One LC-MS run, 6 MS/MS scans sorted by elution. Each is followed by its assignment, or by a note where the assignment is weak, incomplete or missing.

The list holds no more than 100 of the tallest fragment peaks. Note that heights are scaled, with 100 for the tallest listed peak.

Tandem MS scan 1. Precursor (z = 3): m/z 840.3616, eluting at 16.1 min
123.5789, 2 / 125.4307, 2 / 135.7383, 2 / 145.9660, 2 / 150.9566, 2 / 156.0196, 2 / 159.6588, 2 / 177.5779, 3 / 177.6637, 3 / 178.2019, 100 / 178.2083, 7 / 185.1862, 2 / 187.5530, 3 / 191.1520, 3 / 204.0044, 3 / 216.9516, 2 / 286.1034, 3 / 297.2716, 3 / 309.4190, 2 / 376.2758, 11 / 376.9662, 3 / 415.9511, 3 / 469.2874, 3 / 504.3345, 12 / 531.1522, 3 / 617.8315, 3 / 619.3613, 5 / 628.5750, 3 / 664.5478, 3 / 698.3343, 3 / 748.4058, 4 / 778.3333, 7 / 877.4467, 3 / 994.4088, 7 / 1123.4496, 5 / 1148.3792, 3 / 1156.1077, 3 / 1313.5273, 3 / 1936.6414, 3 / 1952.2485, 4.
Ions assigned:
376.2758  y1 +K[TMT6plex]
504.3345  y3 +GA
619.3613  y4 +D
748.4058  y5 +E
877.4467  y6 +E
778.3333  b8
994.4088  b10 +SE
1123.4496  b11 +E
Sequence: RSSSGSTDSEESTDSEEEDGAK[TMT6plex] (strong, 90%)

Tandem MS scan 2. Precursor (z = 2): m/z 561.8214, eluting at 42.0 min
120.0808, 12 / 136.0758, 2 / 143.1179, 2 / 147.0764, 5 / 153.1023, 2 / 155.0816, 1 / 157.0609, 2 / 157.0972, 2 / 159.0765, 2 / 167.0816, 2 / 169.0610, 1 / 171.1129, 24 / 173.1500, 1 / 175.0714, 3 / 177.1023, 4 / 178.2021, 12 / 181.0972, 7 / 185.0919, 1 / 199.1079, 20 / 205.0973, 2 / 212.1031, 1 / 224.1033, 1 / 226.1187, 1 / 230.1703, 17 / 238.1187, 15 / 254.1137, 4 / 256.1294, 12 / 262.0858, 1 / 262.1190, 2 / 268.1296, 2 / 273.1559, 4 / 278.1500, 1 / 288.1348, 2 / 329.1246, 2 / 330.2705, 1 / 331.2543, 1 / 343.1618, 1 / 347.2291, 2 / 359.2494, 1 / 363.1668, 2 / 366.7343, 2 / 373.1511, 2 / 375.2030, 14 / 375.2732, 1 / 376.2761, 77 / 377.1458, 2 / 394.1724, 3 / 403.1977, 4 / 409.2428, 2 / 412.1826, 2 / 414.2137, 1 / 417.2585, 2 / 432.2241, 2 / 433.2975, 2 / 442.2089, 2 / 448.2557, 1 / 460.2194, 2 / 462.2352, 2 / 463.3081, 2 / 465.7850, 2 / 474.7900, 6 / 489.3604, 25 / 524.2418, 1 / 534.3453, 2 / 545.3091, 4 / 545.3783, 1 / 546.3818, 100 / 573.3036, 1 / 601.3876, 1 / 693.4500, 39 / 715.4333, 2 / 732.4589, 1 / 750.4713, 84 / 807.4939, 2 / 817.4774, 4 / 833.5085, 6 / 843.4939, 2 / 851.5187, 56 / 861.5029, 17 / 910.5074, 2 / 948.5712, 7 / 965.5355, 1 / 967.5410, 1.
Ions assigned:
376.2761  y1 +K[TMT6plex]
489.3604  y2 +I
546.3818  y3 +G
693.4500  y4 +F
347.2291  y4^2
750.4713  y5 +G
851.5187  y6 +T
948.5712  y7 +P
474.7900  y7^2
175.0714  b2 +SS
359.2494  y1-NH3
833.5085  y6-H2O
417.2585  y6-H2O^2
465.7850  y7-H2O^2
157.0609  b2-H2O
254.1137  b3-H2O
412.1826  b5-H2O
147.0764  a2
143.1179  internal-GI-CO
157.0972  internal-SP-CO
159.0765  internal-TG
167.0816  internal-SP-H2O
171.1129  internal-GI
177.1023  internal-GF-CO
181.0972  internal-PT-H2O
185.0919  internal-SP
199.1079  internal-PT
205.0973  internal-GF
238.1187  internal-PTG-H2O
256.1294  internal-PTG
262.1190  internal-GFG
343.1618  internal-SPTG
363.1668  internal-TGFG
375.2030  internal-GFGI
403.1977  internal-PTGF
460.2194  internal-PTGFG
573.3036  internal-PTGFGI
120.0808  F immonium
230.1703  tag ion
Sequence: SSPTGFGIK[TMT6plex] (very strong, 99%)

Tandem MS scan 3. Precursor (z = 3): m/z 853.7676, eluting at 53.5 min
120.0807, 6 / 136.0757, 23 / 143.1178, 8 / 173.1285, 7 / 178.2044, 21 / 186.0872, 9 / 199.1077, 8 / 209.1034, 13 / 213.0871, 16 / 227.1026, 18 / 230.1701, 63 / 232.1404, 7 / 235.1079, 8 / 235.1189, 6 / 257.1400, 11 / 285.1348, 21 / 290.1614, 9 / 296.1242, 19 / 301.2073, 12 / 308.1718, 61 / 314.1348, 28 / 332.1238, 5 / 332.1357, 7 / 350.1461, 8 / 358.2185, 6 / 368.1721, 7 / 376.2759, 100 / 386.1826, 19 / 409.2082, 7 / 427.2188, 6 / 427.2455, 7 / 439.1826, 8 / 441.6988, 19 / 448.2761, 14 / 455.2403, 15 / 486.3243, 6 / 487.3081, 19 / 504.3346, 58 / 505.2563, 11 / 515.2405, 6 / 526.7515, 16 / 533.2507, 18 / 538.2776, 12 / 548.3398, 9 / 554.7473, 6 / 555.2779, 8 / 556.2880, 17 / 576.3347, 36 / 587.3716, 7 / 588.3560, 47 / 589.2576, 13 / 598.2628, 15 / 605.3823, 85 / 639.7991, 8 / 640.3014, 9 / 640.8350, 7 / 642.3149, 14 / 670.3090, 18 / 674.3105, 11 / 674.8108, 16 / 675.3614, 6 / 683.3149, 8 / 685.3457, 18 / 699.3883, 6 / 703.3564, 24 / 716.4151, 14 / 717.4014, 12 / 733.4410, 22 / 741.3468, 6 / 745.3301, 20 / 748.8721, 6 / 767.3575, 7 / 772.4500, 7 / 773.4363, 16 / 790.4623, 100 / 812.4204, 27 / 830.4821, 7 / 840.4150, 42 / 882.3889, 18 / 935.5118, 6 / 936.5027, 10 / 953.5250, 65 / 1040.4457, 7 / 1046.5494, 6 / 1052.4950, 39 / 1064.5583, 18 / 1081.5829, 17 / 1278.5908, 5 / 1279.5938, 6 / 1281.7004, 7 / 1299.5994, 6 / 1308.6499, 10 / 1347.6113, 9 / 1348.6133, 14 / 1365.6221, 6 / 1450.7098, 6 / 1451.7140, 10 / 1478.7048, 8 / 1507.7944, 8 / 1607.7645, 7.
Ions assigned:
376.2759  y1 +K[TMT6plex]
504.3346  y2 +Q
605.3823  y3 +T
733.4410  y4 +Q
790.4623  y5 +G
953.5250  y6 +Y
1081.5829  y7 +Q
1281.7004  y9 +SL
1507.7944  y11 +PE
308.1718  b3 +VAH
455.2403  b4 +F
556.2880  b5 +T
703.3564  b6 +F
840.4150  b7 +H
1052.4950  b9 +PD
526.7515  b9^2
1278.5908  b11 +PE
639.7991  b11^2
1365.6221  b12 +S
683.3149  b12^2
1478.7048  b13 +L
486.3243  y2-H2O
487.3081  y2-NH3
587.3716  y3-H2O
588.3560  y3-NH3
716.4151  y4-NH3
358.2185  y4-H2O^2
772.4500  y5-H2O
773.4363  y5-NH3
935.5118  y6-H2O
936.5027  y6-NH3
1064.5583  y7-NH3
290.1614  b3-H2O
538.2776  b5-H2O
685.3457  b6-H2O
1347.6113  b12-H2O
674.3105  b12-H2O^2
143.1178  a2
427.2455  a4
675.3614  a6
812.4204  a7
1450.7098  a13
186.0872  internal-GQ
199.1077  internal-PE-CO
209.1034  internal-AH
213.0871  internal-PD
227.1026  internal-PE
235.1189  internal-HP
257.1400  internal-HF-CO
285.1348  internal-HF
296.1242  internal-PES-H2O
314.1348  internal-PES
350.1461  internal-HPD
368.1721  internal-HFT-H2O
386.1826  internal-HFT
427.2188  internal-PESL
439.1826  internal-PDPE
533.2507  internal-HFTF
555.2779  internal-PESLQ
120.0807  F immonium
136.0757  Y immonium
230.1701  tag ion
640.3014  b11^2 M+1
674.8108  b12-H2O^2 M+1
1279.5938  b11 M+1
1348.6133  b12-H2O M+1
1451.7140  a13 M+1
Sequence: VAHFTFHPDPESLQYGQTQK[TMT6plex] (very strong, 99%)

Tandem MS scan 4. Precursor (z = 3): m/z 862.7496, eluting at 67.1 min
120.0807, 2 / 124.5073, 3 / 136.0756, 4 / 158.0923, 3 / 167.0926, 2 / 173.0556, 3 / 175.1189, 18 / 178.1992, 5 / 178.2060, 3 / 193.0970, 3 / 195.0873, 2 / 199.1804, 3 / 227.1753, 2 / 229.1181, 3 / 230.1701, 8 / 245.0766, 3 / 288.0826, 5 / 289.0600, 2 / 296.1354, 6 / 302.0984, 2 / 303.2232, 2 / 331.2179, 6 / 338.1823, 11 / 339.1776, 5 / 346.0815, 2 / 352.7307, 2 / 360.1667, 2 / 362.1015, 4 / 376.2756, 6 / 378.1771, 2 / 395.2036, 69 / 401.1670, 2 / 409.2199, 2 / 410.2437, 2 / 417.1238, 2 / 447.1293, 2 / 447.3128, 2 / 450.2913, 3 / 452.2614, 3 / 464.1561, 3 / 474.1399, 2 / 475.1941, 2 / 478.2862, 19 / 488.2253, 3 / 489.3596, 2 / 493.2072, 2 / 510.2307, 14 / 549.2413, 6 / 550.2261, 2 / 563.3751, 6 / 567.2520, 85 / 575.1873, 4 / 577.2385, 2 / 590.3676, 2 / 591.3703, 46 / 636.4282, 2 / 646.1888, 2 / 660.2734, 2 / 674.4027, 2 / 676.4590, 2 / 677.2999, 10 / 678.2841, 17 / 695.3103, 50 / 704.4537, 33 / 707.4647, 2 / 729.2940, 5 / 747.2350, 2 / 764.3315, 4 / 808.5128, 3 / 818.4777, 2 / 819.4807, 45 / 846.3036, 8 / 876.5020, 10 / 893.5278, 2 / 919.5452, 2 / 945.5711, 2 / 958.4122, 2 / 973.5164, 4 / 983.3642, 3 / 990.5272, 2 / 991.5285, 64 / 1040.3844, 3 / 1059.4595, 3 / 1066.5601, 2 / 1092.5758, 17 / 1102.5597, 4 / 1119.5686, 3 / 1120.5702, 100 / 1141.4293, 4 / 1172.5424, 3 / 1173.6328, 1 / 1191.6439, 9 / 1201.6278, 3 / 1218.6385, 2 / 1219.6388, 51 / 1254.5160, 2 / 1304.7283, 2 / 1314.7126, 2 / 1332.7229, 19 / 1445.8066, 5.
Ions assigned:
175.1189  y1 +R
338.1823  y2 +Y
395.2036  y3 +G
510.2307  y4 +D
567.2520  y5 +G
695.3103  y6 +Q
846.3036  y7 +C[Trioxidation]
983.3642  y8 +H
1040.3844  y9 +G
1141.4293  y10 +T
1254.5160  y11 +I
331.2179  b1 +[TMT6plex]-T
478.2862  b2 +F
591.3703  b3 +L
704.4537  b4 +L
819.4807  b5 +D
876.5020  b6 +G
991.5285  b7 +D
1120.5702  b8 +E
1219.6388  b9 +V
1332.7229  b10 +I
1445.8066  b11 +I
158.0923  y1-NH3
378.1771  y3-NH3
493.2072  y4-NH3
549.2413  y5-H2O
550.2261  y5-NH3
677.2999  y6-H2O
678.2841  y6-NH3
973.5164  b7-H2O
1102.5597  b8-H2O
1201.6278  b9-H2O
1314.7126  b10-H2O
303.2232  a1
450.2913  a2
563.3751  a3
676.4590  a4
1092.5758  a8
1191.6439  a9
1304.7283  a10
167.0926  internal-GH-CO
173.0556  internal-DG
195.0873  internal-GH
199.1804  internal-LL-CO
227.1753  internal-LL
229.1181  internal-LD
245.0766  internal-DE
288.0826  internal-DGD
289.0600  internal-HC[Trioxidation]
296.1354  internal-TGH
302.0984  internal-GDE
346.0815  internal-GHC[Trioxidation]
401.1670  internal-LDGD
409.2199  internal-ITGH
417.1238  internal-DGDE
447.1293  internal-TGHC[Trioxidation]
474.1399  internal-GHC[Trioxidation]Q
120.0807  F immonium
136.0756  Y immonium
230.1701  tag ion
Sequence: [TMT6plex]-TFLLDGDEVIITGHC[Trioxidation]QGDGYR (strong, 90%)

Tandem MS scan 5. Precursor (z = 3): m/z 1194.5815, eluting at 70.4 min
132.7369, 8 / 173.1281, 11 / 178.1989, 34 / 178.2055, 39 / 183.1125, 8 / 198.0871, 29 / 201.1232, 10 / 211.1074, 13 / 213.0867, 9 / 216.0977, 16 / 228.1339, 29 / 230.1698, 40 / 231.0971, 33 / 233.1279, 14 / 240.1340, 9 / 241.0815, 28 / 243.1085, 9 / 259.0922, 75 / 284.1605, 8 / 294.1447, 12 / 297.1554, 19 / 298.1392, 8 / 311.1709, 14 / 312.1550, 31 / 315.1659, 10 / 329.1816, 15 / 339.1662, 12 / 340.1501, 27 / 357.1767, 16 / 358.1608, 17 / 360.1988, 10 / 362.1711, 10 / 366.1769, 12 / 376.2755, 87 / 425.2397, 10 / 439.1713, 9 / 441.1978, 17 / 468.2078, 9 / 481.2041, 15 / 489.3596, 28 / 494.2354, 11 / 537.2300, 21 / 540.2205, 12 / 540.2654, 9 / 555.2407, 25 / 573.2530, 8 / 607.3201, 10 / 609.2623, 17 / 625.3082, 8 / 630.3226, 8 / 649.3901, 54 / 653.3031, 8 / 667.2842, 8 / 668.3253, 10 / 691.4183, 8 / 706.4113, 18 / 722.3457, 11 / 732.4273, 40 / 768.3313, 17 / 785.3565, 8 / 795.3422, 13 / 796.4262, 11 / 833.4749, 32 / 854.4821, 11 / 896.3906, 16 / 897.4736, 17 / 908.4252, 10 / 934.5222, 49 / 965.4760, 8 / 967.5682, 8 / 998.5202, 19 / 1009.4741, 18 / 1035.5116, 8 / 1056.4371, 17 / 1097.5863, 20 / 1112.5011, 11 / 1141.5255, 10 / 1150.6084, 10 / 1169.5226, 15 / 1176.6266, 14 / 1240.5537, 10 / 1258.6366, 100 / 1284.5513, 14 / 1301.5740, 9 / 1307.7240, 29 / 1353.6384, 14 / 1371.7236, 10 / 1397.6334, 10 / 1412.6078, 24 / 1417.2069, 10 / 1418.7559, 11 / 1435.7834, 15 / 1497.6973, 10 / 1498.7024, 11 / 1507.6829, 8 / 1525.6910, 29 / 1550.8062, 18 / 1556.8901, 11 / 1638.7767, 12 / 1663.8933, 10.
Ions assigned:
376.2755  y1 +K[TMT6plex]
489.3596  y2 +I
649.3901  y3 +C[Carbamidomethyl]
796.4262  y4 +M[Oxidation]
897.4736  y5 +T
998.5202  y6 +T
1258.6366  y8 +PY
1371.7236  y9 +I
259.0922  b2 +EE
358.1608  b3 +V
573.2530  b5 +QS
732.4273  y4-CH4SO
833.4749  y5-CH4SO
934.5222  y6-CH4SO
1097.5863  y7-CH4SO
1307.7240  y9-CH4SO
1435.7834  y10-CH4SO
1550.8062  y11-CH4SO
1663.8933  y12-CH4SO
241.0815  b2-H2O
340.1501  b3-H2O
468.2078  b4-H2O
555.2407  b5-H2O
668.3253  b6-H2O
231.0971  a2
297.1554  internal-VQS-H2O
311.1709  internal-QSL-H2O
315.1659  internal-VQS
329.1816  internal-QSL
339.1662  internal-EVQ-H2O
357.1767  internal-EVQ
362.1711  internal-PYT
366.1769  internal-DHL
439.1713  internal-WDH
481.2041  internal-DHLD
494.2354  internal-HLDQ
540.2205  internal-TWDH
230.1698  tag ion
Sequence: EEVQSLLGDGSSITWDHLDQIPYTTM[Oxidation]C[Carbamidomethyl]IK[TMT6plex] (strong, 90%)

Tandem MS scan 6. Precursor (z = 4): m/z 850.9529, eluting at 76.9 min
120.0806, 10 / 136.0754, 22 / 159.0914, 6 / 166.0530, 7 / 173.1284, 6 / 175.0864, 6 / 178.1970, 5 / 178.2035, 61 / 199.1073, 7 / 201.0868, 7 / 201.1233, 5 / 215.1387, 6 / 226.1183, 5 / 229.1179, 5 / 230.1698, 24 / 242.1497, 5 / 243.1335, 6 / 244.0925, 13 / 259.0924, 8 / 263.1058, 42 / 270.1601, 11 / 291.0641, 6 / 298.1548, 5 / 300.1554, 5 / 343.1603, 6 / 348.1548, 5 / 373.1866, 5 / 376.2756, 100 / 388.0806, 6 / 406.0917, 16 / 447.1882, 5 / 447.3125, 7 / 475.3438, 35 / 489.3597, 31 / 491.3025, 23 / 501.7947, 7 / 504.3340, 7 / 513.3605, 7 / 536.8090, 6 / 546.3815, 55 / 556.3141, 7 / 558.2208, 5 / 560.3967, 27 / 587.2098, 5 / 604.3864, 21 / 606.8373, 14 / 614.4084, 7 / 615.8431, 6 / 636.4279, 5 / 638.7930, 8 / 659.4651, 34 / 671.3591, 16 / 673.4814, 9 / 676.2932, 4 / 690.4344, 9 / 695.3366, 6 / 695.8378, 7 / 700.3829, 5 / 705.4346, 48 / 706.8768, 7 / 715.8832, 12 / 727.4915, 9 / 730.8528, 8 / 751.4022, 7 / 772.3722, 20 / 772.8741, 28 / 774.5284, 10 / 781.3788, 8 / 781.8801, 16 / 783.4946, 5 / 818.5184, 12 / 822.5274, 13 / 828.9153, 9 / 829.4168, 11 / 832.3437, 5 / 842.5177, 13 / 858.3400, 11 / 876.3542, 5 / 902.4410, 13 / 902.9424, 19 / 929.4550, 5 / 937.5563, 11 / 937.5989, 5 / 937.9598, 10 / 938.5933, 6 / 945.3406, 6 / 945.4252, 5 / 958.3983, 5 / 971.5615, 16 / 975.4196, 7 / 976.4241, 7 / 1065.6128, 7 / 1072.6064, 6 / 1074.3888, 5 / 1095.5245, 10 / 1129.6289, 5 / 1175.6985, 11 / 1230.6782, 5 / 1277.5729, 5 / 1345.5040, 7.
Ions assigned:
513.3605  b3 +[TMT6plex]-AVL
614.4084  b4 +T
727.4915  b5 +I
842.5177  b6 +D
971.5615  b7 +E
1072.6064  b8 +T
1129.6289  b9 +G
1230.6782  b10 +T
230.1698  tag ion
Sequence: [TMT6plex]-AVLTIDETGTEAAAVTVLQ[Deamidated]M[Oxidation]VPMSMPPILR (weak, 40%); or [TMT6plex]-AVLTIDETGTEAAAVTVLQMVPMSM[Oxidation]PPILR picked at isotope +1 (very weak, 5%); or [TMT6plex]-AVLTIDETGTEAAAVTVLQMVPM[Oxidation]SMPPILR picked at isotope +1 (very weak, 5%); or [TMT6plex]-AVLTIDETGTEAAAVTVLQM[Oxidation]VPMSMPPILR picked at isotope +1 (very weak, 5%)

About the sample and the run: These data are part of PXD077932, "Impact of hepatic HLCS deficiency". Organism of origin: Mus musculus. Recorded for this sample: run type: fraction series; material: liver; genotype: Hlcs floxed; time: 24 h fasted; tmt mix: eGFP-injected control and iCre-injected Hlcs liver knockout; fraction: 13. The proteins underwent trypsin digestion. Spectra were recorded on Orbitrap Fusion Lumos using HCD fragmentation.